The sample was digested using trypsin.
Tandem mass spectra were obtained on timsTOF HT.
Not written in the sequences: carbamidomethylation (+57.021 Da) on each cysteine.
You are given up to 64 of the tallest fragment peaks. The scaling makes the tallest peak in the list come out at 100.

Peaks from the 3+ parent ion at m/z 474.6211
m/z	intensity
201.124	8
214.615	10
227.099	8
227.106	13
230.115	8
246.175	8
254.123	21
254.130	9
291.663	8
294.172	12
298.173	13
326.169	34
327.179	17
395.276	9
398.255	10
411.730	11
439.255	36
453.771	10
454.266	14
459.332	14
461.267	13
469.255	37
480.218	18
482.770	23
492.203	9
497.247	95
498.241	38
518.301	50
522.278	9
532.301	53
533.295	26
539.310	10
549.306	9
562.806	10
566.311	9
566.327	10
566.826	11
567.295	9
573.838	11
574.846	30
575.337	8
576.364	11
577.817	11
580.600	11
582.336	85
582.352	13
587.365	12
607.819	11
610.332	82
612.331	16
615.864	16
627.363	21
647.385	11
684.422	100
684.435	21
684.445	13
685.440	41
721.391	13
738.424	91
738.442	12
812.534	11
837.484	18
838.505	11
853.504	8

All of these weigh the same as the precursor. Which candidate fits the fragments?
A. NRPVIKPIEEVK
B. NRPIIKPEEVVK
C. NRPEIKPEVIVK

Candidate C. b and y ions matched: 1 for A, 2 for B and 9 for C.

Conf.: almost certain
Peak identities:
587.365: y_5
684.435: y_6
812.534: y_7
576.364: y_10(2+)
497.247: b_4
610.332: b_5
738.424: b_6
482.770: b_8(2+)
532.301: b_9(2+)
398.255: y_7-NH3(2+)
254.123: b_2-NH3
480.218: b_4-NH3
721.391: b_6-NH3
469.255: a_4
582.336: a_5
439.255: PEVI internal
454.266: KPEV internal